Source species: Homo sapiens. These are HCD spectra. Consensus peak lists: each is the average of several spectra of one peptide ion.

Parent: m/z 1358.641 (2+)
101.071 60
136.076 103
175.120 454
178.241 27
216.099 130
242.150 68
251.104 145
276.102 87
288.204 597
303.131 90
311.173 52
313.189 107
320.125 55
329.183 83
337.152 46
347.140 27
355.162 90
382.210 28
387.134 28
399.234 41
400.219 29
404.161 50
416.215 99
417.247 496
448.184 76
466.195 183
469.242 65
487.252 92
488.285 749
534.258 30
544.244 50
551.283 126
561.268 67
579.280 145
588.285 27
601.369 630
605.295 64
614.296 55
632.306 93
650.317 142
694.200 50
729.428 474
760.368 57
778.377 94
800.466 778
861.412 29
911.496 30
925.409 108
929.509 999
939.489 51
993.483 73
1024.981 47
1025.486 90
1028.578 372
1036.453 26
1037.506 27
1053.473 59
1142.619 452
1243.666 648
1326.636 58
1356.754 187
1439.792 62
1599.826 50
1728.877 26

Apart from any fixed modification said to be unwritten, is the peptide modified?
The answer is yes: oxidation on M8, carbamidomethylation on C10 and oxidation on M11.

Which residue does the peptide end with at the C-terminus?
Arginine, written R.

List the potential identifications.
YSSQLAQM(+15.99)QC(+57.02)M(+15.99)ITNVEAQLAEIR
Confidence: confident, 99%

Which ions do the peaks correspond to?
y1 175.120
y2 288.204
y3 417.247
y4 488.285
y5 601.369
y6 729.428
y7 800.466
y8 929.509
y9 1028.578
y10 1142.619
y11 1243.666
y12 1356.754
b2 251.104
b4 466.195
b5 579.280
b6 650.317
b7 778.377
b8 925.409
b9 1053.473
y3-H2O 399.234
y3-NH3 400.219
y8-H2O 911.496
y13-CH4SO 1439.792
y14-CH4SO 1599.826
y17-H2O++ 1024.981
y17-NH3++ 1025.486
b3-H2O 320.125
b4-H2O 448.184
b5-H2O 561.268
b6-H2O 632.306
b7-H2O 760.368
b8-CH4SO 861.412
b9-NH3 1036.453
a5 551.283
precursor-CH4SO++ 1326.636
int. SQ 216.099
int. QL 242.150
int. QM(+15.99) 276.102
int. SSQ 303.131
int. SQL-H2O 311.173
int. QLA 313.189
int. SQL 329.183
int. AQM(+15.99) 347.140
int. QM(+15.99)Q 404.161
int. SSQL 416.215
imm. Q 101.071
imm. Y 136.076

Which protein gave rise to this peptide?
Keratin, type I cuticular Ha2 (KRT32, Q14532), residues 347 to 369; number of other genes with the same peptide: 1.

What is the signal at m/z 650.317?
m/z 650.317 is labelled b6, which refers to the first 6 residues (YSSQLA), charge 1+.